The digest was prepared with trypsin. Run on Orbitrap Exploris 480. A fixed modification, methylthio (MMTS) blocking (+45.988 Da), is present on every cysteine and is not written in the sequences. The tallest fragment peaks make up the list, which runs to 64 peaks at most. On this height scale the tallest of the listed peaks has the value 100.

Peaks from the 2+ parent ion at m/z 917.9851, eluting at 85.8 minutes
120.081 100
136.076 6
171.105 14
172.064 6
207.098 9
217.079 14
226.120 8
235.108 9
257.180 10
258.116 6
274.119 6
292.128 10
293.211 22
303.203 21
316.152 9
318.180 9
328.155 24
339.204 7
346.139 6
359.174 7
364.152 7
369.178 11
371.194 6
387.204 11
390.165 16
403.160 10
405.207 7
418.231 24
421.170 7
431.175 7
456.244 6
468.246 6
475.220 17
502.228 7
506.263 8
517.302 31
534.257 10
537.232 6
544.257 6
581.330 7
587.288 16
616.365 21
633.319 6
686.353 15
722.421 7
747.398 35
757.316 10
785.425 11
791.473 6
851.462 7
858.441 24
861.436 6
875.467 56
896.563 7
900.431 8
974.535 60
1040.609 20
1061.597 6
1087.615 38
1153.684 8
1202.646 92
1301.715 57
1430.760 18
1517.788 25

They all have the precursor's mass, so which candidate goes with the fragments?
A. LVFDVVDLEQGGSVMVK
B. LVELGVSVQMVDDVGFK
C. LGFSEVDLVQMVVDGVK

Candidate C. Count of matched b and y ions: 1 for A, 2 for B and 17 for C.

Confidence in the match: near certain, 99%
Fragment assignments:
| m/z | ion |
|---|---|
| 120.081 | immonium F |
| 1202.646 | y11 |
| 974.535 | y9 |
| 1301.715 | y12 |
| 875.467 | y8 |
| 1087.615 | y10 |
| 747.398 | y7 |
| 517.302 | y5 |
| 1517.788 | y14 |
| 858.441 | y8-NH3 |
| 418.231 | y4 |
| 303.203 | y3 |
| 616.365 | y6 |
| 1430.760 | y13 |
| 387.204 | b4-H2O |
| 534.257 | b5 |
| 292.128 | internal-GFS |
| 318.180 | b3 |
| 235.108 | internal-FS |
| 316.152 | internal-SEV |
| 506.263 | a5 |
| 421.170 | internal-GFSE |
| 405.207 | b4 |
| 431.175 | internal-SEVD |
| 364.152 | internal-FSE |
| 359.174 | internal-VQM |
| 346.139 | internal-FSE-H2O |
| 371.194 | internal-VVDG |
| 633.319 | b6 |
| 274.119 | internal-GFS-H2O |
| 456.244 | internal-DLVQ |
| 861.436 | b8 |